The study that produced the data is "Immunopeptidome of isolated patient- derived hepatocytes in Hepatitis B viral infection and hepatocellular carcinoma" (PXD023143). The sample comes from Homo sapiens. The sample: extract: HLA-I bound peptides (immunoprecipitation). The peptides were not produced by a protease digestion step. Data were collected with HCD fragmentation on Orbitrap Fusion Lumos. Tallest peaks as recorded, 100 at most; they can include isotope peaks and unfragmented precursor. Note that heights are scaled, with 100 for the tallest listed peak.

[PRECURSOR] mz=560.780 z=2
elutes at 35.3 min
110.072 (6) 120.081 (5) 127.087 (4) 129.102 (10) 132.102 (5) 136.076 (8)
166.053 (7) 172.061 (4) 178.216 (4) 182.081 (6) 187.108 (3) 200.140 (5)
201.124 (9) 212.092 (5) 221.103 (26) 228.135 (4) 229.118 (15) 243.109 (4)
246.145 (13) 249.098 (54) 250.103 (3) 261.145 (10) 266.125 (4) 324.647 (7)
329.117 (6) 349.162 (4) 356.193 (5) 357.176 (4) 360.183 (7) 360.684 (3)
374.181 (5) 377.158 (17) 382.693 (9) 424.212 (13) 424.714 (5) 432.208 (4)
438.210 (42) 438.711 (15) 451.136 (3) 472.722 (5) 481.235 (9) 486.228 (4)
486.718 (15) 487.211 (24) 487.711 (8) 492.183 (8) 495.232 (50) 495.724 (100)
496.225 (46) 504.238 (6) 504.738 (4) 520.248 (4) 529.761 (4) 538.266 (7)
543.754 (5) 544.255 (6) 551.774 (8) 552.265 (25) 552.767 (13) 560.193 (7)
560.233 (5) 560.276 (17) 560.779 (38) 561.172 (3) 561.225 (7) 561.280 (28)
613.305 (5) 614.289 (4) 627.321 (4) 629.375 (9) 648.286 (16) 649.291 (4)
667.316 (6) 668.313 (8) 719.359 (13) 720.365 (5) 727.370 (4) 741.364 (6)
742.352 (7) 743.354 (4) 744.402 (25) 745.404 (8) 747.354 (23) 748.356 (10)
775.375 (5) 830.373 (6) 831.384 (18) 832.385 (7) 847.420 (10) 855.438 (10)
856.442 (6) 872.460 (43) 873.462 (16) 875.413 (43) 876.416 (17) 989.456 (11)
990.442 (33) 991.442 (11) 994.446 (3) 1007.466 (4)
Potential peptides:
* [Gln->pyro-Glu]-QHQDRVQNL (confidence 99%)
Modifications: cyclisation to pyroglutamate on the N-terminus
Chemical formula: C46H73N17O16
Calculated monoisotopic mass: 1119.5421 Da
Intensity explained: 57%
Bonds covered: 7 of 8
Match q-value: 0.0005
Organism: Homo sapiens
Residues whose order the peaks leave open: Q1-H2
Ion assignments: [(132.102, "y1+"), (246.145, "y2+"), (629.375, "y5+"), (744.402, "y6+"), (872.460, "y7+"), (249.098, "b2+"), (377.158, "b3+"), (492.183, "b4+"), (648.286, "b5+"), (324.647, "b5++"), (747.354, "b6+"), (374.181, "b6++"), (875.413, "b7+"), (438.210, "b7++"), (989.456, "b8+"), (495.232, "b8++"), (228.135, "y2-H2O+"), (229.118, "y2-NH3+"), (356.193, "y3-H2O+"), (357.176, "y3-NH3+"), (727.370, "y6-NH3+"), (855.438, "y7-NH3+"), (486.228, "b8-H2O++"), (486.718, "b8-NH3++"), (221.103, "a2+"), (349.162, "a3+"), (719.359, "a6+"), (847.420, "a7+"), (551.774, "p-H2O++"), (552.265, "p-NH3++"), (560.779, "p++"), (243.109, "internal-QN"), (266.125, "internal-HQ"), (110.072, "immonium H"), (250.103, "b2+ isotope"), (438.711, "b7++ isotope"), (552.767, "p-NH3++ isotope"), (561.280, "p++ isotope"), (649.291, "b5+ isotope"), (720.365, "a6+ isotope"), (745.404, "y6+ isotope"), (748.356, "b6+ isotope"), (856.442, "y7-NH3+ isotope"), (873.462, "y7+ isotope"), (876.416, "b7+ isotope")]